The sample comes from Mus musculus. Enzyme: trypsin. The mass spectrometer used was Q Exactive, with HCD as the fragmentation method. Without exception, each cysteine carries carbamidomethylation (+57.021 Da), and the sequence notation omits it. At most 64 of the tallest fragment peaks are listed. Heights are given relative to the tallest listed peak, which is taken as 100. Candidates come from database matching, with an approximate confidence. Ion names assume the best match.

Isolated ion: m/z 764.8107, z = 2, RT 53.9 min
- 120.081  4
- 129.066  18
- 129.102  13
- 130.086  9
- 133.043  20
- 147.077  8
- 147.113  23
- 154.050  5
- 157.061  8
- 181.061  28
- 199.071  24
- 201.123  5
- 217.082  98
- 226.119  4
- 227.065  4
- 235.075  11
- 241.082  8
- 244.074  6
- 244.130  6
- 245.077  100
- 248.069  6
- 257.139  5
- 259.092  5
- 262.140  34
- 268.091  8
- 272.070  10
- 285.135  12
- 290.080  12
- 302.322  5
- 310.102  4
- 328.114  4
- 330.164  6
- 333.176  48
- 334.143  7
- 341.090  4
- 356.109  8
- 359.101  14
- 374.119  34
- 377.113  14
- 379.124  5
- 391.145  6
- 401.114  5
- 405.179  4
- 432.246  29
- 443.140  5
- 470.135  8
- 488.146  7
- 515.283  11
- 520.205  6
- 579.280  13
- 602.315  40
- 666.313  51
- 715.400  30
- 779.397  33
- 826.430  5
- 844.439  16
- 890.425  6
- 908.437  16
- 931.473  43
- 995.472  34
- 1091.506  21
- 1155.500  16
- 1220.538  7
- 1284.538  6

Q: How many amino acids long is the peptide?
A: Residues: 13.

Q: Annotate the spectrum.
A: 129.102 [y1-H2O], 130.086 [y1-NH3], 133.043 [imm. C(cam)], 147.113 [y1], 201.123 [LS internal], 217.082 [a2], 227.065 [b2-H2O], 235.075 [SM(ox) internal], 241.082 [EE-H2O internal], 244.130 [y2-H2O], 245.077 [b2], 248.069 [CS internal], 259.092 [EE internal], 262.140 [y2], 272.070 [EC-H2O internal], 290.080 [EC internal], 330.164 [SEL internal], 333.176 [y3], 334.143 [SM(ox)V internal], 356.109 [b3-H2O], 359.101 [ECS-H2O internal], 374.119 [b3], 377.113 [ECS internal], 405.179 [SM(ox)VA internal], 432.246 [y4], 515.283 [y5-CH4SO], 579.280 [y5], 602.315 [y6-CH4SO], 666.313 [y6], 715.400 [y7-CH4SO], 779.397 [y7], 844.439 [y8-CH4SO], 890.425 [y8-H2O], 908.437 [y8], 931.473 [y9-CH4SO], 995.472 [y9], 1091.506 [y10-CH4SO], 1155.500 [y10], 1220.538 [y11-CH4SO], 1284.538 [y11]

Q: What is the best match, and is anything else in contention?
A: DEECSELSM(ox)VADK (confidence 0.99)